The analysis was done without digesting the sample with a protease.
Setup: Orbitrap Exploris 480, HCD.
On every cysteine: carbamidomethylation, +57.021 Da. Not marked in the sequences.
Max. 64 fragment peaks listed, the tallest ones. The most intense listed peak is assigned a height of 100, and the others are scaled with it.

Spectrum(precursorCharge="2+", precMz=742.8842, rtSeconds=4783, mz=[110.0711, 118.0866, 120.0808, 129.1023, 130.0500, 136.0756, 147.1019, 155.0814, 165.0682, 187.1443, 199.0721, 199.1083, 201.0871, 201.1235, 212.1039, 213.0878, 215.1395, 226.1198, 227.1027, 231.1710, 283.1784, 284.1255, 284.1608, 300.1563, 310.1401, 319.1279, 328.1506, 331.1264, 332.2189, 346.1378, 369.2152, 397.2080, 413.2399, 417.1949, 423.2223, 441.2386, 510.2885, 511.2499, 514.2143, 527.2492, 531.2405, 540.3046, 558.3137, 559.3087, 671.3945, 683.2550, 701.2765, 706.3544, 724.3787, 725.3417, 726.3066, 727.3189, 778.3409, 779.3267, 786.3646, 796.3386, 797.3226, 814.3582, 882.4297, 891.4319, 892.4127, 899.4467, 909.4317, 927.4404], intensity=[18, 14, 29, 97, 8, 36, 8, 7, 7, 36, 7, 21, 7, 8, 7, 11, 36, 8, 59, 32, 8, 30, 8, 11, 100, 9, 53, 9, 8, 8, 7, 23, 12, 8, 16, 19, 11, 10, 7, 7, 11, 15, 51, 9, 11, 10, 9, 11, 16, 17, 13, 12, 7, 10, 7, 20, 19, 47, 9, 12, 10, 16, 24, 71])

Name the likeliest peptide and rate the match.
LSTDNPDALPETLV
Confidence: 90%

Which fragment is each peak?
118.0866 y1
201.1235 b2
231.1710 y2
284.1255 internal PDA
284.1608 b3-H2O
300.1563 internal DAL
310.1401 internal PET-H2O
328.1506 internal PET
331.1264 internal TDN
332.2189 y3
397.2080 internal PDAL
417.1949 b4
514.2143 b5-NH3
531.2405 b5
540.3046 y5-H2O
558.3137 y5
671.3945 y6
786.3646 a8
796.3386 b8-H2O
797.3226 b8-NH3
814.3582 b8
899.4467 a9
909.4317 b9-H2O
927.4404 b9

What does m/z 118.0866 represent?
Assignment for m/z 118.0866: y1, i.e. the last residue (V), charge 1+.

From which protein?
Rho GTPase-activating protein 6 (ARHGAP6, O43182), residues 961 to 974.

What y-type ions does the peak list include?
y1, y2, y3, y5 and y6.